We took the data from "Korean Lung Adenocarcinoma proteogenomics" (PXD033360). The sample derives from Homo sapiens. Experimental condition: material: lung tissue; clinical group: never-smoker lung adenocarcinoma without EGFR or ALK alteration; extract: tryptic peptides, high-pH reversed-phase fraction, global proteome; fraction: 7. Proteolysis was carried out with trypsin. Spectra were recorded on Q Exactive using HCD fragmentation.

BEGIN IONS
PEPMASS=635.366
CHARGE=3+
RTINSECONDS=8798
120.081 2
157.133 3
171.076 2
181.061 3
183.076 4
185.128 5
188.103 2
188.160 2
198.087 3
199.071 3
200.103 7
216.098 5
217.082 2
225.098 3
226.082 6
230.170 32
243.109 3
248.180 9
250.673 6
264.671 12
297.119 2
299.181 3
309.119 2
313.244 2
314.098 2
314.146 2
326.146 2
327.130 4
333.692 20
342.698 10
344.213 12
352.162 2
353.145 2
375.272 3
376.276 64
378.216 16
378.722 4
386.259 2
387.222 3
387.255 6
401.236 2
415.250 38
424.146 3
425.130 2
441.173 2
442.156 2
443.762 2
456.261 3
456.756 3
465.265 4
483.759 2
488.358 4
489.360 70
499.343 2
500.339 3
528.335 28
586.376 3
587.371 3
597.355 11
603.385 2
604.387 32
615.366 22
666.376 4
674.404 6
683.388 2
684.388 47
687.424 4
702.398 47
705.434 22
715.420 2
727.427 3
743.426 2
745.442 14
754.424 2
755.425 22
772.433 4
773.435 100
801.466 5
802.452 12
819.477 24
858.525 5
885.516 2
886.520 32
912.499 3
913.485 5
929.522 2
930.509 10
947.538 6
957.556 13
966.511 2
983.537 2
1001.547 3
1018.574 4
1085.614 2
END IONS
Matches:
1. [TMT6plex]-NALSSALAQNTDLK[TMT6plex] - very strong
Monoisotopic mass: 1903.0780 Da; Explained intensity: 81%; Neutral mass: 1903.076 Da; Order not shown by the fragments: none
Ions assigned: b6 773.435; y2 489.360; y1 376.276; b5 702.398; b5-H2O 684.388; b2 415.250; b7 886.520; intact tag 230.170; y3 604.387; b3 528.335; y5 819.477; b4 615.366; b6-H2O 755.425; y4 705.434; a6 745.442; b8 957.556; b1 344.213; y5-NH3 802.452; b4-H2O 597.355; y6-NH3 930.509; internal AQ 200.103; a2 387.255; y6 947.538; a5 674.404; y5-H2O 801.466; internal NT 216.098; a7 858.525; internal AL 185.128; y7 1018.574; y4-H2O 687.424; y13-NH3 2+ 772.433; y6-H2O 2+ 465.265; a4 587.371; a3 500.339; y7-NH3 1001.547; internal QN 243.109; y3-H2O 586.376; internal NT-H2O 198.087; internal AL-CO 157.133; internal TD-H2O 199.071; b9 1085.614; internal AQN 314.146; y6-H2O 929.522; internal TD 217.082; y5-H2O 2+ 401.236; internal NT-CO 188.103